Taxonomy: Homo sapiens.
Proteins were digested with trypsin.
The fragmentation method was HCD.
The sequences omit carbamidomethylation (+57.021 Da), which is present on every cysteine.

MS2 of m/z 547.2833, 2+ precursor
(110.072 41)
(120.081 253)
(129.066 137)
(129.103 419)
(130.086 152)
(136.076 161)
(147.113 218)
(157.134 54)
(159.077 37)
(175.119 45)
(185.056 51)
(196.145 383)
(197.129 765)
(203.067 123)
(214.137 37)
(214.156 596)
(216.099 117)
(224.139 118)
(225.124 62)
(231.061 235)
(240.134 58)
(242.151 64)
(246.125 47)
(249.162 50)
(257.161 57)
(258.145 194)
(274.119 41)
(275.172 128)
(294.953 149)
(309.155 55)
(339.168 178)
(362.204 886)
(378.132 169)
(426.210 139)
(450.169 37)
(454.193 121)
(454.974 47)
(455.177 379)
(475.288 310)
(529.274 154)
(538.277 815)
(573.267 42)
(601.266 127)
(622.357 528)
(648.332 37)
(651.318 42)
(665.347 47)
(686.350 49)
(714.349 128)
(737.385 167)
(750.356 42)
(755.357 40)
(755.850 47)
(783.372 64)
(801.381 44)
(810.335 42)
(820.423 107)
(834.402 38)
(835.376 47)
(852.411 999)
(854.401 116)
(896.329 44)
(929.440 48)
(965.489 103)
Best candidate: QIN[Deamidated]DFISQK (confidence 99%)
Mods: deamidation on N3
Elemental formula: C48H76N12O17
Intensity explained: 71%
Backbone bonds with an ion: 8 of 8
Organism: Homo sapiens
Observed mass: 1092.552 Da
Residues the ladder does not order: none
Peak annotations: 852.41 is y7, 362.20 is y3, 538.28 is prec-H2O++, 214.16 is a2, 622.36 is y5, 129.10 is y1-H2O, 455.18 is b4-NH3, 475.29 is y4, 120.08 is imm. F, 231.06 is N[Deamidated]D internal, 147.11 is y1, 258.15 is y2-NH3, 339.17 is b3-H2O, 378.13 is N[Deamidated]DF internal, 737.39 is y6, 130.09 is y1-NH3, 714.35 is b6-H2O, 275.17 is y2, 601.27 is b5-H2O, 203.07 is N[Deamidated]D-CO internal, 454.19 is b4-H2O, 224.14 is b2-H2O, 216.10 is SQ internal, 965.49 is y8, 242.15 is b2, 225.12 is b2-NH3, 257.16 is y2-H2O, 929.44 is b8-H2O, 801.38 is b7-H2O, 834.40 is y7-H2O